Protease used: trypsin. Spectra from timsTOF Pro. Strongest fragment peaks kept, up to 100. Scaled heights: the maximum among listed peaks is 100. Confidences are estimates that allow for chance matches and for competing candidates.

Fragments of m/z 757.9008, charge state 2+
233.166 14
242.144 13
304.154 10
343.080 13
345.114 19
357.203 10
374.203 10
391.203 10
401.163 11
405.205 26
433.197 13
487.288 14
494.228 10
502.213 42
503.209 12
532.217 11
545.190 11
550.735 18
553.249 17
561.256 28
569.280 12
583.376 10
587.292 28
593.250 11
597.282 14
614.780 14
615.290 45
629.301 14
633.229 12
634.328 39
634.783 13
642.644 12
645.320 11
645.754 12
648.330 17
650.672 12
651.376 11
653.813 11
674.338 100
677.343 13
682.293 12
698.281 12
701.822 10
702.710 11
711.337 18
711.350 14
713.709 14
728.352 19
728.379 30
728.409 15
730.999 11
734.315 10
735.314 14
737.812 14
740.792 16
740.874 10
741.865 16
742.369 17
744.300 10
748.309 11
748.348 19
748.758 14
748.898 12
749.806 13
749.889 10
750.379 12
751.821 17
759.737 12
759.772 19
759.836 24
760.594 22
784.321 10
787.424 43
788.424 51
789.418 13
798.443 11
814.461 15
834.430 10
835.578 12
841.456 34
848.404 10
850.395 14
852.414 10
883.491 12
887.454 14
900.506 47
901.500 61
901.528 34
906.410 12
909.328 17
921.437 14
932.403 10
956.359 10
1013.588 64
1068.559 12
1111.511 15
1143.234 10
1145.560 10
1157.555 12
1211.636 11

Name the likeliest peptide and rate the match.
KDEEILLLQEER, high, 99%

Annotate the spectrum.
y5 at 674.338; y8 at 1013.588; y7 at 900.506; b5 at 615.290; y6 at 787.424; b4 at 502.213; b7 at 841.456; b6 at 728.379; y4 at 561.256; a5 at 587.292; b5-H2O at 597.282; b6-NH3 at 711.350; y3 at 433.197; precursor-H2O++ at 748.898; b10 at 1211.636; y2 at 304.154

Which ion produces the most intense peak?
At m/z 674.338: y5, corresponding to the last 5 residues (LQEER), charge 1+.

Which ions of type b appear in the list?
b4, b5, b6, b7 and b10.

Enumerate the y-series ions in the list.
y2, y3, y4, y5, y6, y7 and y8.